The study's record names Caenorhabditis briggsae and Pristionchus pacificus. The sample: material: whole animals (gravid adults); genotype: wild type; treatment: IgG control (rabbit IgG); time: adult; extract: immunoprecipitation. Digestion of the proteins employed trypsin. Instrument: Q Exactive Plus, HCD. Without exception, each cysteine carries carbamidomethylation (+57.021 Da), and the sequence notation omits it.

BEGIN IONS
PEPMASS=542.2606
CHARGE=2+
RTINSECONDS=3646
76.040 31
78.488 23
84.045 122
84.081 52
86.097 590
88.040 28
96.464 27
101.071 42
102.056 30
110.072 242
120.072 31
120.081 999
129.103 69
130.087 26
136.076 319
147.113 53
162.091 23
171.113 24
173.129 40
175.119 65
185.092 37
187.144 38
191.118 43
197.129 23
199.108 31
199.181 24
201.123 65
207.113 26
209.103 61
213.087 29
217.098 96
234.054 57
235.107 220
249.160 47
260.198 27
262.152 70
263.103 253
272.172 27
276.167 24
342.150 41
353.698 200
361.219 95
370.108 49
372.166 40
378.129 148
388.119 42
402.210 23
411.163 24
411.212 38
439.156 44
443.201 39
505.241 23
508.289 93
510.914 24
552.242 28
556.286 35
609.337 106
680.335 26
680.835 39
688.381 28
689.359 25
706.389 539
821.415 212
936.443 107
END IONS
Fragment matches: y1 +R = 175.119, y2 +S = 262.152, y3 +V = 361.219, y4 +F = 508.289, y5 +T = 609.337, y6 +P = 706.389, y6++ = 353.698, y7 +D = 821.415, y7++ = 411.212, y8 +D = 936.443, b2 +FD = 263.103, b3 +D = 378.129, y6-H2O = 688.381, y6-NH3 = 689.359, y7-H2O++ = 402.210, a2 = 235.107, int. PT-CO = 171.113, int. DP-CO = 185.092, int. PT = 199.108, int. DP = 213.087, immonium D = 88.040, immonium F = 120.081
Best match: FDDPTFVSR
Reliability: firm, 99%
PTMs: none; Formula: C49H70N12O16; Precursor mass error: +3.1 ppm; Backbone bonds with an ion: 8 of 8; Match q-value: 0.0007; Protein match: Isocitrate dehydrogenase [NAD] subunit, mitochondrial (WBGene00098570, A0A2A6BXZ8); Protein positions: 122-130; Neutral mass: 1082.507 Da; Stretches of unproven order: none